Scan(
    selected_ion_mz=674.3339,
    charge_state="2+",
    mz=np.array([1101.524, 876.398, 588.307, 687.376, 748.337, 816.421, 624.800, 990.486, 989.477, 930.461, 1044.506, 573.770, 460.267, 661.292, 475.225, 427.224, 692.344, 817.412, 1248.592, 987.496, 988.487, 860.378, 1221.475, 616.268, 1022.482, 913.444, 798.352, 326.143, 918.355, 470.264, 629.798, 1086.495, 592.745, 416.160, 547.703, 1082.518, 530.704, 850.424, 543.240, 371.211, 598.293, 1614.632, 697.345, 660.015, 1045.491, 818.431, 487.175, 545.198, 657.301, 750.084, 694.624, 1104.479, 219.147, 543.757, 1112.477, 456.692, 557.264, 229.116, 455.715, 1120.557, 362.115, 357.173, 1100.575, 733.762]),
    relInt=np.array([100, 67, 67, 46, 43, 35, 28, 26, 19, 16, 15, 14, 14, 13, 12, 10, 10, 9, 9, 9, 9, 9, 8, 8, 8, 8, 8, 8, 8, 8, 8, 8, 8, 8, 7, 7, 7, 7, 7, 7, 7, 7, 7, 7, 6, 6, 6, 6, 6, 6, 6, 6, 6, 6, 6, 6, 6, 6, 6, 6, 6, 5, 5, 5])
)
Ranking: {"VFGGGNEVLDANR": "99%"}
Share of listed intensity explained: 42%
Cleavages seen: 8 of 12
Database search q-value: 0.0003
Protein's organism: Mus musculus
Order taken from the database: D10-R13
Peak labels: [(475.23, "y4+"), (588.31, "y5+"), (687.38, "y6+"), (816.42, "y7+"), (930.46, "y8+"), (1044.51, "y10+"), (1101.52, "y11+"), (1248.59, "y12+"), (624.80, "y12++"), (661.29, "b7+"), (913.44, "y8-NH3+"), (219.15, "a2+"), (229.12, "int EV")]

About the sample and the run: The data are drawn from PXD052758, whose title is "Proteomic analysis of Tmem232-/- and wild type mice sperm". The sample material stems from Mus musculus. Sample details: material: sperm from caudal epididymis; time: 8 weeks old; multiplexed genotypes: Tmem232 knockout and wild type. Proteins were proteolysed with trypsin. For these measurements the instrument was timsTOF Pro. Fragments with a clear isotope pattern were recalculated as singly charged ions.